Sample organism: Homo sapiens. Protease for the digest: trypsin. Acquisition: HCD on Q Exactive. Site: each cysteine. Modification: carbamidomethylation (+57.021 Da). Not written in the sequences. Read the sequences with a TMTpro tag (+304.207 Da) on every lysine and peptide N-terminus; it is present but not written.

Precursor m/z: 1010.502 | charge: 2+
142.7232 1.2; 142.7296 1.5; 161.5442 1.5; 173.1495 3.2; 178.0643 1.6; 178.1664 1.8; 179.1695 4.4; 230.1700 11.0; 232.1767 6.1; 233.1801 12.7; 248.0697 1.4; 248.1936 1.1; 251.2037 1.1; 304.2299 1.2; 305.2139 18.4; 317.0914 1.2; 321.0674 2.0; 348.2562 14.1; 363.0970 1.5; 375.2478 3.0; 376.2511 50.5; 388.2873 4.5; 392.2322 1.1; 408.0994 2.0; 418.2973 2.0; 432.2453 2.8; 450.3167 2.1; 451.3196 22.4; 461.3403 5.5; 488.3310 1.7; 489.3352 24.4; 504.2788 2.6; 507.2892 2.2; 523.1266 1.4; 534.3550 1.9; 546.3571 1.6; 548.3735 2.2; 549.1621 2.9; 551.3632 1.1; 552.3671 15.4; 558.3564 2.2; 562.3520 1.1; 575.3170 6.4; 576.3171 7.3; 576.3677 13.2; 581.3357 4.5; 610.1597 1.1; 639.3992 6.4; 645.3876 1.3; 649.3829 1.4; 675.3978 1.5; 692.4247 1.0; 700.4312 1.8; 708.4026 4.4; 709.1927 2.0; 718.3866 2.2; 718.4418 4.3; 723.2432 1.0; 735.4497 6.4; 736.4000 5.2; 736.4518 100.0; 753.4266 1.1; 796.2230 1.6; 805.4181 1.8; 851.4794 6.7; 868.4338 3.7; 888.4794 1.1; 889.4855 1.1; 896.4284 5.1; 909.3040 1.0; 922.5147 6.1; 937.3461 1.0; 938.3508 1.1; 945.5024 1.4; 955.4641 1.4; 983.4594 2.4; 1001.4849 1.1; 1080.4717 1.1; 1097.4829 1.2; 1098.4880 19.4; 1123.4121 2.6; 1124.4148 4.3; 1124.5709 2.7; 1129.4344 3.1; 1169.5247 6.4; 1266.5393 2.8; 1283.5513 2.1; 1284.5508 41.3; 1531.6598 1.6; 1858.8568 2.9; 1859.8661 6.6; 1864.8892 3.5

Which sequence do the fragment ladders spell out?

The precursor, m/z 1010.502 with charge state 2+, has neutral mass 2018.989 Da.

y series from the C-terminal end, starting value H2O + H+ (19.018):
y1 451.3196: +432.3018 = K(+304.21)
y2 552.3671: +101.0475 = T
y3 639.3992: +87.0321 = S
y4 736.4518: +97.0526 = P
y5 851.4794: +115.0276 = D
y6 922.5147: +71.0353 = A
y8 1124.5709: +202.0562 = a mass that would fit D + S
y 1531.6598: +407.0889 = an unresolved gap
Intact peptide (MH+) less the final y ion: 488.34 = a mass that would fit A + L/I, after taking off the terminal +304.21

b series, read from the N-terminus, beginning at a proton (1.007):
b1 376.2511: +375.2438 = A with the terminal +304.21
b2 489.3352: +113.0841 = L/I
b3 576.3677: +87.0325 = S
b4 736.4000: +160.0323 = C(+57.02)
b5 896.4284: +160.0284 = C(+57.02)
b6 983.4594: +87.0310 = S
b7 1098.4880: +115.0286 = D
b8 1169.5247: +71.0367 = A
b9 1284.5508: +115.0261 = D

The assignment is ALSCCSDADPSTK, and calculation gives its mass as 2018.990 Da. The ladders do not distinguish L from I.

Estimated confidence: 99%
Annotation: internal SC 248.0697 | intact tag 305.2139 | internal CC 321.0674 | a1 348.2562 | internal CSD 363.0970 | b1 376.2511 | internal SCC 408.0994 | y1 451.3196 | a2 461.3403 | b2 489.3352 | internal CCSD 523.1266 | y2-18 534.3550 | a3 548.3735 | y2 552.3671 | b3-18 558.3564 | b3 576.3677 | y3 639.3992 | a4 708.4026 | b4-18 718.3866 | y4-18 718.4418 | b4 736.4000 | y4 736.4518 | y5 851.4794 | a5 868.4338 | b5 896.4284 | y6 922.5147 | a6 955.4641 | b6 983.4594 | b7-18 1080.4717 | b7 1098.4880 | y8 1124.5709 | b8 1169.5247 | b9-18 1266.5393 | b9 1284.5508 | y11 1531.6598